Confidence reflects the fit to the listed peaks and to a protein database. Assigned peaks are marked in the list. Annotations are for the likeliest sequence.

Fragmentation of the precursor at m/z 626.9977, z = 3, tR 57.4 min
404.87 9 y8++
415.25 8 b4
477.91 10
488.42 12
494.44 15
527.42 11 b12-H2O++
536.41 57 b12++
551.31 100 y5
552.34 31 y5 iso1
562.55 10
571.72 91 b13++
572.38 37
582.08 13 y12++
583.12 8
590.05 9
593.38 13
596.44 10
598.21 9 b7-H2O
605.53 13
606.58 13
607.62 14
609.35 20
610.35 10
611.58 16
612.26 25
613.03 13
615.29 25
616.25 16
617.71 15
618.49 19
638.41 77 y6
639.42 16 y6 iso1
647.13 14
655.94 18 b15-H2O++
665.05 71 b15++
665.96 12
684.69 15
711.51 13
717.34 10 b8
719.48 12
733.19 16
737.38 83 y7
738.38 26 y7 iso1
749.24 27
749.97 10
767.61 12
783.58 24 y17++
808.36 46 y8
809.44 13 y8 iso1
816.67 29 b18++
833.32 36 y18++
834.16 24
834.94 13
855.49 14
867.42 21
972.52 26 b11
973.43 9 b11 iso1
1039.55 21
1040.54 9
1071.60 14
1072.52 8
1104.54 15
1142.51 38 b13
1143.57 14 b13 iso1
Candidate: VDVTGGSTPSAVAVSGFVTK
Probability: 99%
Also possible: none
PTMs: none; Calculated monoisotopic mass: 1877.9735 Da; Matched intensity: 59%; Source protein: Precursor of the S-layer proteins (slpA, Q183M8); Position in protein: 237-256; Neutral mass: 1877.971 Da; Order not shown by the fragments: V1-D2, G5-T8, P9-A11, G16-V18, T19-K20

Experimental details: organism=Clostridioides difficile 050-P50-2011. Sample conditions: material: cells (cytoplasmic proteome); genotype: wild type; treatment: low iron; dose: 0.2 µM iron; time: exponential growth phase; medium: Clostridium difficile minimal medium (CDMM). Digest: trypsin. Spectra from LTQ Orbitrap Elite, fragmentation method CID. Fragment m/z values are accurate only to about 0.5.